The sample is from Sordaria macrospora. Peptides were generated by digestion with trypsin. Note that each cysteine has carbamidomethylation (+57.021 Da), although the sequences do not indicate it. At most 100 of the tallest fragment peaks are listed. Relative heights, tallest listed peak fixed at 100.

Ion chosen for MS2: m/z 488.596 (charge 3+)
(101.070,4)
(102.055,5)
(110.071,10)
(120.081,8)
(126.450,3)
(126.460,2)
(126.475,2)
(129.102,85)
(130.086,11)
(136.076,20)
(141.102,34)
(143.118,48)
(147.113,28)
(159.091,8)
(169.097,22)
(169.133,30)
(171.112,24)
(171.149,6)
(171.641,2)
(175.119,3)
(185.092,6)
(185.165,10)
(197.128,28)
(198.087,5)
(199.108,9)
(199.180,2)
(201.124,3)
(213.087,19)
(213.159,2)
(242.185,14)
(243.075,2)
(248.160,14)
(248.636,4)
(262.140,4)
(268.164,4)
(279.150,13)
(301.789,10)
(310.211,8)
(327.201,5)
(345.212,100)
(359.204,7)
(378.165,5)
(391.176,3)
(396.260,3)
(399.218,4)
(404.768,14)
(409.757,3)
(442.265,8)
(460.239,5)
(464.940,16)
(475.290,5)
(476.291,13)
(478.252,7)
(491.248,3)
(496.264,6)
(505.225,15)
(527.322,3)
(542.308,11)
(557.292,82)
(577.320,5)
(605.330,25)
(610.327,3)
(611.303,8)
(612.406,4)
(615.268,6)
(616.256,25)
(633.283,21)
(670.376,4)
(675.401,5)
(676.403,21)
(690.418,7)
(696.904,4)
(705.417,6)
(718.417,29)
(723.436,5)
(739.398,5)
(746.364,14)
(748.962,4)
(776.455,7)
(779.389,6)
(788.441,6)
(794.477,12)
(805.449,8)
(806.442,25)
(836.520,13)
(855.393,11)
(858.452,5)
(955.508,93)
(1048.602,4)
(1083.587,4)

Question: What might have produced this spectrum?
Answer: KVVDYLIQNEDK
Confidence in the match: 0.99

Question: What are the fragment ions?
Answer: 101.07 imm(Q), 102.06 imm(E), 129.10 y1-H2O, 130.09 y1-NH3, 136.08 imm(Y), 147.11 y1, 262.14 y2, 310.21 b3-NH3, 442.27 b4, 505.23 y4, 605.33 b5, 615.27 y5-H2O, 616.26 y5-NH3, 633.28 y5, 690.42 a6, 718.42 b6, 746.36 y6

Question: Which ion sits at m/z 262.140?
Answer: m/z 262.140 is y2: the last 2 residues (DK), charge 1+.

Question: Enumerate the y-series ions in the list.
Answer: y1, y2, y4, y5 and y6.

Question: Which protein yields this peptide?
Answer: NmrA-like domain-containing protein (SMACR_07474, A0A8S8ZJ84), residues 131 to 142.

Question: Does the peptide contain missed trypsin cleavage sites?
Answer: 1; cleavage was missed after K1.